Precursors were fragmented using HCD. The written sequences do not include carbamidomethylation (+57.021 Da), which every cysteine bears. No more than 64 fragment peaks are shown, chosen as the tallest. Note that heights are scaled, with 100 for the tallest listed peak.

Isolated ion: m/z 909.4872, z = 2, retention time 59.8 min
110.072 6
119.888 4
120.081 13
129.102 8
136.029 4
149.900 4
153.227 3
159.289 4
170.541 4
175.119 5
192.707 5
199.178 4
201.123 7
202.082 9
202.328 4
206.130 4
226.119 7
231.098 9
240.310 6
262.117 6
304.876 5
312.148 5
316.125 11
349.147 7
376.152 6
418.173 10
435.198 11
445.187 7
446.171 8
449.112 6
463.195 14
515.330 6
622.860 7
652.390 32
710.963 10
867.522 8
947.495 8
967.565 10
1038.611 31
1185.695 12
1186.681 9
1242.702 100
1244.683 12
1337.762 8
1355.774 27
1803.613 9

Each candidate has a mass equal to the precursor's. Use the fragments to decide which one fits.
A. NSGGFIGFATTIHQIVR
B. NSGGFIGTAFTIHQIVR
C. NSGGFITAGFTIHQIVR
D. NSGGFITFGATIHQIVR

Selected: A, NSGGFIGFATTIHQIVR. Series b and y, matched ions: 11 for A, 9 for B, 8 for C and 8 for D.

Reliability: 0.99
Fragment annotation: 110.07 is H immonium, 120.08 is F immonium, 175.12 is y1, 202.08 is b2, 262.12 is internal GGF, 316.13 is b4, 435.20 is a5, 445.19 is b5-H2O, 446.17 is b5-NH3, 463.20 is b5, 515.33 is y4, 652.39 is y5, 967.57 is y8, 1038.61 is y9, 1185.70 is y10, 1242.70 is y11, 1337.76 is y12-H2O, 1355.77 is y12